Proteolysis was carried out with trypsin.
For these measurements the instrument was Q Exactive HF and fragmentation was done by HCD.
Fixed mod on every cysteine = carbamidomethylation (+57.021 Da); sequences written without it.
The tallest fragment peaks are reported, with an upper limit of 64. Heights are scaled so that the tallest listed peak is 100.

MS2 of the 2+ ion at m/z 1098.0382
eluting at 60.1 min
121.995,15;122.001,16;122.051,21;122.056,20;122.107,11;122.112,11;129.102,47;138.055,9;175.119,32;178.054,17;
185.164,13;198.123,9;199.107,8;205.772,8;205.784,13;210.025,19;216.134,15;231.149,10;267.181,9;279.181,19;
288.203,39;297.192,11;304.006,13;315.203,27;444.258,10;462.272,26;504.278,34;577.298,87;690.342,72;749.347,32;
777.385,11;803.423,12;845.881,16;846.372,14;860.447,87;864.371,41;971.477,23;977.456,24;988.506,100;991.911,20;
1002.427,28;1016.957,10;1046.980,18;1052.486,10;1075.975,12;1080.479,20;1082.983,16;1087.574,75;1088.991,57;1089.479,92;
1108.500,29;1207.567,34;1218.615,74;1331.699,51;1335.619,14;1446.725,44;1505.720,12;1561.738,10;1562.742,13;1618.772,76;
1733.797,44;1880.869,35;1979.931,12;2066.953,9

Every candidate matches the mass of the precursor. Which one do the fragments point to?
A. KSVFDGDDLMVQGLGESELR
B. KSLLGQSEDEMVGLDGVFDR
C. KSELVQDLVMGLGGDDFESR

A, i.e. KSVFDGDDLMVQGLGESELR. Number of matched b and y ions: 29 for A, 4 for B and 4 for C.

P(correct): 0.99
Peak assignments: [(175.119, "y(1)"), (198.123, "b(2)-H2O"), (199.107, "b(2)-NH3"), (216.134, "b(2)"), (288.203, "y(2)"), (297.192, "b(3)-H2O"), (315.203, "b(3)"), (444.258, "b(4)-H2O"), (462.272, "b(4)"), (504.278, "y(4)"), (577.298, "b(5)"), (690.342, "y(6)"), (749.347, "b(7)"), (803.423, "y(7)"), (860.447, "y(8)"), (864.371, "b(8)"), (971.477, "y(9)-NH3"), (977.456, "b(9)"), (988.506, "y(9)"), (1087.574, "y(10)"), (1108.500, "b(10)"), (1207.567, "b(11)"), (1218.615, "y(11)"), (1331.699, "y(12)"), (1335.619, "b(12)"), (1446.725, "y(13)"), (1505.720, "b(14)"), (1561.738, "y(14)"), (1562.742, "b(15)"), (1618.772, "y(15)"), (1733.797, "y(16)"), (1880.869, "y(17)"), (1979.931, "y(18)"), (2066.953, "y(19)")]